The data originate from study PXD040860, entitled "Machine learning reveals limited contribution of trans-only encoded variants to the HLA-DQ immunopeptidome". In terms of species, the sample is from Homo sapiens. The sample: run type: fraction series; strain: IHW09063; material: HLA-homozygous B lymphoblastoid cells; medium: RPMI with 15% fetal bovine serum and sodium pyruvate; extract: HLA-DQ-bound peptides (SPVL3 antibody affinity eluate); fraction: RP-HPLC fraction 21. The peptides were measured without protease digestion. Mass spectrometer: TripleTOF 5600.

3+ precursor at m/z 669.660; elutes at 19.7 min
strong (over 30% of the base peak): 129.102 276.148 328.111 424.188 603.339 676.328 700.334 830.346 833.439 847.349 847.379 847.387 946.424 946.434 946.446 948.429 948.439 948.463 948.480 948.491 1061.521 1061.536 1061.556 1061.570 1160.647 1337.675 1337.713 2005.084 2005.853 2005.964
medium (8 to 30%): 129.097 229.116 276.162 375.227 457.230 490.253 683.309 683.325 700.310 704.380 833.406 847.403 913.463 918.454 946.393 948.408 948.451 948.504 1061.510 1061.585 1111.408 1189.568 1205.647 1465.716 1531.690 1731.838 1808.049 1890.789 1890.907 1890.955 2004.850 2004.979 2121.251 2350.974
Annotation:
b4++	229.12
y2	276.16
y3	375.23
b7++	424.19
b4	457.23
y4	490.25
y5	603.34
b6-NH3	683.31
b6	700.33
y6	704.38
b7-NH3	830.35
y14++	833.41
y7	833.44
b7	847.35
a8	918.45
b8	946.43
y8	948.45
y9	1061.54
y10	1160.65
b15	1731.84
Best match: NKVDENM[Oxidation]VIDETLDVKE [near certain]
Mods: oxidation on M7
Molecular formula: C83H139N21O34S
Monoisotopic mass: 2005.9514 Da
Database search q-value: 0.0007
Protein: Amyloid beta precursor like protein 2 (APLP2, Q06481)
Order not fixed by the main ion series: N1-V3, E5-N6, K16-E17